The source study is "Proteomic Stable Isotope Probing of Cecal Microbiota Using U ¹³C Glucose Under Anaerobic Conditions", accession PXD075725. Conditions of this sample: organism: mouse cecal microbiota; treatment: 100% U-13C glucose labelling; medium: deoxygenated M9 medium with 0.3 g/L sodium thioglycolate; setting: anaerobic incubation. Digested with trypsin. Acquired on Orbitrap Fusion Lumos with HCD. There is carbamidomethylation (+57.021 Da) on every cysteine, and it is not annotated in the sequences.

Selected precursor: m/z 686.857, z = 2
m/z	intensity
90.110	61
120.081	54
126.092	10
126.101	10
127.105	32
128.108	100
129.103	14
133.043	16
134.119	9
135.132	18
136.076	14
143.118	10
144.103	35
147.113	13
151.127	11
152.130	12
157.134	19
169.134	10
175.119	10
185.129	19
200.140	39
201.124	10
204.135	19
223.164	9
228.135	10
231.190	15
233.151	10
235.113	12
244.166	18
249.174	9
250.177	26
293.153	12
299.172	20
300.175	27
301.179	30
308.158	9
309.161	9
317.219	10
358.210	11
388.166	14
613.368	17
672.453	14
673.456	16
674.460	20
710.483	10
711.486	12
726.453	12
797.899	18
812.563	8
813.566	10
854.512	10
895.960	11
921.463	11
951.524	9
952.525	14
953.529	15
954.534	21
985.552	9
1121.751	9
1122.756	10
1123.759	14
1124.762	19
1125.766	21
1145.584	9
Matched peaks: 129.103 is y1-H2O; 133.043 is imm C(cam); 147.113 is y1; 200.140 is a2; 228.135 is b2; 244.166 is y2; 358.210 is y3; 388.166 is b3; 613.368 is y6; 726.453 is y7; 854.512 is y8; 985.552 is y9; 1145.584 is y10
Peptide call: NLCMQIAALNPK [0.90]
Modifications: only the fixed ones
Monoisotopic mass: 1371.7003 Da
Matched intensity: 17%
Backbone bonds with an ion: 8 of 11
Precursor neutral mass: 1371.699 Da